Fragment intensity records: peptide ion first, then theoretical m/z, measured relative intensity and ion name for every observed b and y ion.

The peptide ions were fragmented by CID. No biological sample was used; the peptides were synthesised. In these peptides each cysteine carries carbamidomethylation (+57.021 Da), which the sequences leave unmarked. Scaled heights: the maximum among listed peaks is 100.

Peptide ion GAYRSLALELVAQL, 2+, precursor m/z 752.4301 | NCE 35
[260.160]=4 <y2+>
[331.198]=13 <y3+>
[360.195]=2 <b7++>
[416.737]=3 <b8++>
[430.266]=7 <y4+>
[448.230]=5 <b4+>
[481.259]=3 <b9++>
[535.262]=3 <b5+>
[537.801]=17 <b10++>
[543.350]=14 <y5+>
[587.335]=45 <b11++>
[606.869]=4 <y11++>
[622.854]=42 <b12++>
[648.346]=9 <b6+>
[672.393]=34 <y6+>
[686.883]=100 <b13++>
[688.401]=12 <y12++>
[719.383]=16 <b7+>
[723.919]=69 <y13++>
[785.477]=6 <y7+>
[832.468]=30 <b8+>
[856.514]=7 <y8+>
[961.510]=32 <b9+>
[1056.630]=2 <y10+>
[1074.594]=28 <b10+>
[1173.663]=55 <b11+>
[1244.700]=31 <b12+>
[1372.758]=3 <b13+>

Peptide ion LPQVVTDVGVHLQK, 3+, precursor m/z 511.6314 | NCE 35
[211.144]=7 <b2+>
[263.161]=4 <y4++>
[275.171]=2 <y2+>
[312.695]=4 <y5++>
[339.203]=4 <b3+>
[341.206]=11 <y6++>
[388.255]=7 <y3+>
[390.740]=100 <y7++>
[438.271]=9 <b4+>
[448.253]=7 <y8++>
[498.777]=16 <y9++>
[525.314]=20 <y4+>
[537.340]=7 <b5+>
[548.311]=33 <y10++>
[573.319]=9 <b11++>
[597.846]=20 <y11++>
[624.383]=7 <y5+>
[629.861]=4 <b12++>
[638.387]=4 <b6+>
[661.875]=42 <y12++>
[681.404]=27 <y6+>
[693.891]=7 <b13++>
[710.401]=44 <y13++>
[753.414]=49 <b7+>
[780.473]=4 <y7+>
[895.500]=2 <y8+>
[909.504]=4 <b9+>
[996.547]=4 <y9+>

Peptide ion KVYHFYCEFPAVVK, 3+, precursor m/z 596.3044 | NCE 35
[228.171]=3 <b2+>
[246.181]=10 <y2+>
[257.173]=7 <y5++>
[330.708]=6 <y6++>
[338.184]=6 <b5++>
[345.250]=3 <y3+>
[391.234]=3 <b3+>
[416.287]=5 <y4+>
[419.716]=39 <b6++>
[475.244]=17 <y8++>
[499.731]=23 <b7++>
[513.340]=83 <y5+>
[528.293]=34 <b4+>
[556.776]=23 <y9++>
[564.253]=24 <b8++>
[630.310]=23 <y10++>
[637.787]=45 <b9++>
[660.408]=55 <y6+>
[675.361]=23 <b5+>
[686.313]=4 <b10++>
[698.840]=25 <y11++>
[721.832]=10 <b11++>
[771.366]=42 <b12++>
[780.371]=48 <y12++>
[789.451]=57 <y7+>
[820.900]=10 <b13++>
[829.905]=100 <y13++>
[838.425]=12 <b6+>
[949.481]=57 <y8+>
[998.455]=2 <b7+>
[1112.544]=12 <y9+>
[1127.498]=4 <b8+>
[1259.613]=6 <y10+>
[1274.566]=3 <b9+>

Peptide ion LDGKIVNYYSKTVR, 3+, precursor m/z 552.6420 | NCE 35
[175.119]=6 <y1+>
[229.118]=6 <b2+>
[274.187]=4 <y2+>
[286.140]=4 <b3+>
[295.685]=4 <y5++>
[370.719]=6 <b7++>
[375.235]=14 <y3+>
[377.216]=8 <y6++>
[414.235]=10 <b4+>
[452.250]=4 <b8++>
[458.748]=10 <y7++>
[503.330]=10 <y4+>
[515.769]=18 <y8++>
[527.319]=48 <b5+>
[565.304]=40 <y9++>
[590.362]=38 <y5+>
[621.846]=100 <y10++>
[626.387]=8 <b6+>
[641.346]=4 <b11++>
[685.893]=8 <y11++>
[714.404]=70 <y12++>
[740.430]=12 <b7+>
[741.404]=6 <b13++>
[753.425]=18 <y6+>
[771.917]=38 <y13++>
[903.493]=12 <b8+>
[916.489]=4 <y7+>
[1030.532]=2 <y8+>
[1066.557]=2 <b9+>

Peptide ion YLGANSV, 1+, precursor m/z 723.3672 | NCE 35
[277.155]=7 <b2+>
[319.161]=9 <y3+>
[334.176]=9 <b3+>
[390.198]=4 <y4+>
[405.213]=14 <b4+>
[447.220]=29 <y5+>
[519.256]=46 <b5+>
[560.304]=6 <y6+>
[606.288]=100 <b6+>

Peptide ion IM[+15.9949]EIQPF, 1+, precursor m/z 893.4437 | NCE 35
[390.169]=10 <b3+>
[391.198]=5 <y3+>
[503.253]=16 <b4+>
[504.282]=2 <y4+>
[631.312]=100 <b5+>
[633.324]=2 <y5+>
[728.365]=3 <b6+>

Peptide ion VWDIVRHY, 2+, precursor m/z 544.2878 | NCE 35
[182.081]=25 <y1+>
[286.155]=30 <b2+>
[319.140]=13 <y2+>
[344.200]=3 <y5++>
[385.221]=2 <b6++>
[401.182]=36 <b3+>
[401.714]=18 <y6++>
[453.751]=78 <b7++>
[475.241]=22 <y3+>
[494.754]=59 <y7++>
[514.266]=12 <b4+>
[574.310]=35 <y4+>
[613.334]=3 <b5+>
[687.394]=30 <y5+>
[769.436]=21 <b6+>
[802.421]=100 <y6+>
[906.494]=55 <b7+>
[988.500]=3 <y7+>

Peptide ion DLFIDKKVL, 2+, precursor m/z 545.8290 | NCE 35
[229.118]=26 <b2+>
[231.170]=11 <y2+>
[244.184]=2 <y4++>
[358.239]=6 <y6++>
[359.265]=9 <y3+>
[366.700]=11 <b6++>
[376.187]=40 <b3+>
[431.773]=100 <y7++>
[480.282]=88 <b8++>
[487.360]=36 <y4+>
[488.315]=75 <y8++>
[489.271]=39 <b4+>
[602.387]=35 <y5+>
[604.298]=11 <b5+>
[715.471]=48 <y6+>
[732.393]=17 <b6+>
[860.488]=37 <b7+>
[862.540]=33 <y7+>
[959.556]=7 <b8+>

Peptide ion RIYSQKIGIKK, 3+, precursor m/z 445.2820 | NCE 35
[147.113]=4 <y1+>
[270.192]=4 <b2+>
[275.208]=2 <y2+>
[279.702]=4 <y5++>
[343.750]=2 <y6++>
[388.292]=2 <y3+>
[433.256]=10 <b3+>
[473.777]=2 <b8++>
[520.288]=6 <b4+>
[530.319]=5 <b9++>
[558.397]=16 <y5+>
[594.367]=100 <b10++>
[648.346]=21 <b5+>
[686.492]=3 <y6+>
[776.441]=8 <b6+>
[889.525]=2 <b7+>
[1059.631]=2 <b9+>

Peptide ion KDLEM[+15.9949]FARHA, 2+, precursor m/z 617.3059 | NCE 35
[227.114]=14 <y2+>
[244.129]=11 <b2+>
[357.213]=6 <b3+>
[374.682]=3 <y6++>
[383.215]=13 <y3+>
[390.683]=1 <b6++>
[439.203]=3 <y7++>
[454.252]=11 <y4+>
[486.256]=12 <b4+>
[495.745]=31 <y8++>
[504.253]=8 <b8++>
[553.258]=63 <y9++>
[572.782]=100 <b9++>
[601.320]=21 <y5+>
[633.291]=3 <b5+>
[748.356]=24 <y6+>
[780.360]=3 <b6+>
[851.397]=7 <b7+>
[877.398]=14 <y7+>
[990.483]=28 <y8+>
[1007.498]=19 <b8+>
[1105.510]=16 <y9+>

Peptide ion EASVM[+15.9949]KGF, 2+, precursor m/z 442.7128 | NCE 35
[166.086]=26 <y1+>
[201.087]=6 <b2+>
[223.108]=13 <y2+>
[299.157]=10 <y5++>
[342.673]=52 <y6++>
[351.203]=77 <y3+>
[498.238]=100 <y4+>
[597.307]=13 <y5+>
[684.339]=23 <y6+>
[719.339]=6 <b7+>

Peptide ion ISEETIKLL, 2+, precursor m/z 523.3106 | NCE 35
[201.123]=16 <b2+>
[245.186]=34 <y2+>
[294.210]=1 <y5++>
[330.166]=5 <b3+>
[358.731]=1 <y6++>
[373.281]=28 <y3+>
[401.221]=19 <b7++>
[423.253]=14 <y7++>
[457.763]=100 <b8++>
[459.209]=26 <b4+>
[466.769]=11 <y8++>
[486.365]=21 <y4+>
[560.256]=5 <b5+>
[587.413]=24 <y5+>
[673.340]=35 <b6+>
[716.455]=21 <y6+>
[801.435]=52 <b7+>
[845.498]=31 <y7+>
[914.519]=61 <b8+>
[932.530]=19 <y8+>

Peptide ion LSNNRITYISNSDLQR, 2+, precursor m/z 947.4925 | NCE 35
[303.178]=1 <y2+>
[416.262]=55 <y3+>
[429.209]=1 <b4+>
[466.743]=2 <y8++>
[481.756]=2 <b8++>
[531.289]=5 <y4+>
[585.310]=14 <b5+>
[618.321]=15 <y5+>
[638.836]=2 <b11++>
[682.352]=2 <b12++>
[698.394]=6 <b6+>
[732.363]=11 <y6+>
[733.392]=9 <y12++>
[739.865]=3 <b13++>
[790.413]=8 <y13++>
[796.407]=2 <b14++>
[799.442]=9 <b7+>
[819.396]=31 <y7+>
[847.434]=6 <y14++>
[860.437]=6 <b15++>
[890.950]=18 <y15++>
[932.480]=31 <y8+>
[962.505]=9 <b8+>
[1075.589]=24 <b9+>
[1095.543]=19 <y9+>
[1162.621]=10 <b10+>
[1196.591]=30 <y10+>
[1276.664]=7 <b11+>
[1309.675]=26 <y11+>
[1363.696]=4 <b12+>
[1478.723]=100 <b13+>
[1591.807]=7 <b14+>
[1719.866]=17 <b15+>

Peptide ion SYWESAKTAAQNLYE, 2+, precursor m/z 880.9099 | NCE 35
[311.124]=27 <y2+>
[424.208]=5 <y3+>
[437.182]=4 <b3+>
[519.267]=3 <y9++>
[538.251]=21 <y4+>
[548.259]=2 <b10++>
[566.225]=8 <b4+>
[612.288]=2 <b11++>
[653.257]=7 <b5+>
[662.823]=4 <y12++>
[666.309]=21 <y5+>
[669.310]=27 <b12++>
[724.294]=18 <b6+>
[725.852]=58 <b13++>
[737.346]=26 <y6+>
[755.862]=19 <y13++>
[807.383]=100 <b14++>
[808.384]=37 <y7+>
[837.394]=4 <y14++>
[852.389]=10 <b7+>
[909.431]=11 <y8+>
[953.436]=17 <b8+>
[1024.473]=42 <b9+>
[1037.526]=20 <y9+>
[1095.510]=32 <b10+>
[1108.563]=8 <y10+>
[1195.595]=13 <y11+>
[1223.569]=41 <b11+>
[1324.638]=5 <y12+>
[1337.612]=12 <b12+>
[1450.696]=43 <b13+>